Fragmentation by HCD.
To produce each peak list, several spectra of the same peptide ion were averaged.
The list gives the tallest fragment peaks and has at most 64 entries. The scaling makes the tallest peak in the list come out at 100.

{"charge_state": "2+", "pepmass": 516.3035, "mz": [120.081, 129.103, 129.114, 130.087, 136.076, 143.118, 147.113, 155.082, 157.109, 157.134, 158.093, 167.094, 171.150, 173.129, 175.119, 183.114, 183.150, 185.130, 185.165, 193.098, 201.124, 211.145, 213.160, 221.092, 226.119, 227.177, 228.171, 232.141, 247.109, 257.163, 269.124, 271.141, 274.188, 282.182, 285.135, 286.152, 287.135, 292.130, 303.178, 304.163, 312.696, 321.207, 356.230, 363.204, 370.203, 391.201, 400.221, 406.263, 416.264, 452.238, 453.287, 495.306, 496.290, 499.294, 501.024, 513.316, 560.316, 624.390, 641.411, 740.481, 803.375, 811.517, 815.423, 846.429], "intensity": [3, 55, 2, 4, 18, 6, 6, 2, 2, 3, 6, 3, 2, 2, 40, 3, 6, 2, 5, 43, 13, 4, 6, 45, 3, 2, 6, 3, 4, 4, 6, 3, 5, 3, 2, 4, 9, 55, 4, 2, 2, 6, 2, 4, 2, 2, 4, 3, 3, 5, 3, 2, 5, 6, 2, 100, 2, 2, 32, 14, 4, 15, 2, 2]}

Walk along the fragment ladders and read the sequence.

Precursor at m/z 516.3035 and 2+, hence neutral mass 1030.592 Da.

y ions, from the C-terminus, starting at water plus a proton (19.018):
y1 175.119: +156.101 = R
y2 232.141: +57.022 = G
y3 303.178: +71.037 = A
y4 416.264: +113.086 = L/I
y5 513.316: +97.052 = P
y6 641.411: +128.095 = K
y7 740.481: +99.070 = V
y8 811.517: +71.036 = A
Last y ion to MH+: 220.08 = maybe G + Y; order not shown

b ladder, starting at 1.007 for a proton, read from the N-terminus:
b2 221.092: +220.085 = maybe G + Y; order not shown
b3 292.130: +71.038 = A
b4 391.201: +99.071 = V

That gives [gap 220.085]AVKPLAGR; these steps do not settle the rest. Each L may be isoleucine.

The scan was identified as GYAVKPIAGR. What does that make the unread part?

GY weighs 220.085, for the gap of 220.085.
The whole peptide comes to 1030.592 Da, against 1030.592 measured.

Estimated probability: 99%
Assignments:
513.316,y5
292.130,b3
221.092,b2
193.098,a2
175.119,y1
641.411,y6
136.076,imm Y
811.517,y8
740.481,y7
321.207,y6++
228.171,internal-VK
183.150,internal-PI-CO
158.093,y1-NH3
496.290,y5-NH3
211.145,internal-PI
257.163,y5++
303.178,y3
363.204,a4
286.152,y3-NH3
157.134,internal-IA-CO
282.182,internal-PIA
416.264,y4
406.263,y8++
232.141,y2
624.390,y6-NH3
129.114,imm R
185.130,internal-IA
157.109,y1-H2O
312.696,y6-NH3++
391.201,b4